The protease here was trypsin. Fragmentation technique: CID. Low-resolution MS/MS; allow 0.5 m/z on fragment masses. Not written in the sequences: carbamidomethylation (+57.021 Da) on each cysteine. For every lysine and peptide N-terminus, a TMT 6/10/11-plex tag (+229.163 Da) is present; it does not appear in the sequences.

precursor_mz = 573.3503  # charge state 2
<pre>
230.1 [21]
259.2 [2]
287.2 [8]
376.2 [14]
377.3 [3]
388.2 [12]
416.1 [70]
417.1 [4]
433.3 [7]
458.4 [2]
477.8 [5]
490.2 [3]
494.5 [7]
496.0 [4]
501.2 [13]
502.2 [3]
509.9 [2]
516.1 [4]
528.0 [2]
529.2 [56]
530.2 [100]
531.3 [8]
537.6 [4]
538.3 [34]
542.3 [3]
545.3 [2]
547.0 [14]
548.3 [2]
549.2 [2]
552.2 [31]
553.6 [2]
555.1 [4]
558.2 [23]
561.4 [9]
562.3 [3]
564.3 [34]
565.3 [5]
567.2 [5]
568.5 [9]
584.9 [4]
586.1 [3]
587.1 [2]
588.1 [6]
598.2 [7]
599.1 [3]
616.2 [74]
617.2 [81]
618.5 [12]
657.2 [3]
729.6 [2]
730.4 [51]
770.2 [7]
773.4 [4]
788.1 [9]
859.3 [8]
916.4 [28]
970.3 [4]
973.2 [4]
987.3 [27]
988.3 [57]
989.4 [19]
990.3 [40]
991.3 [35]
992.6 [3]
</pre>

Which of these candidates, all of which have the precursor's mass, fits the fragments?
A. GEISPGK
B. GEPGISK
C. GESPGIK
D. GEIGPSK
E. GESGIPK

Answer: A

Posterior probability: 99%
Fragment ions: 259.2 is a1; 287.2 is b1; 376.2 is y1; 377.3 is y1 iso1; 388.2 is a2; 416.1 is b2; 417.1 is b2 iso1; 433.3 is y2; 501.2 is a3; 529.2 is b3; 530.2 is y3; 531.3 is y3 iso1; 564.3 is parent-H2O(2+); 598.2 is b4-H2O; 599.1 is b4-H2O iso1; 616.2 is b4; 617.2 is y4; 730.4 is y5; 770.2 is b6; 859.3 is y6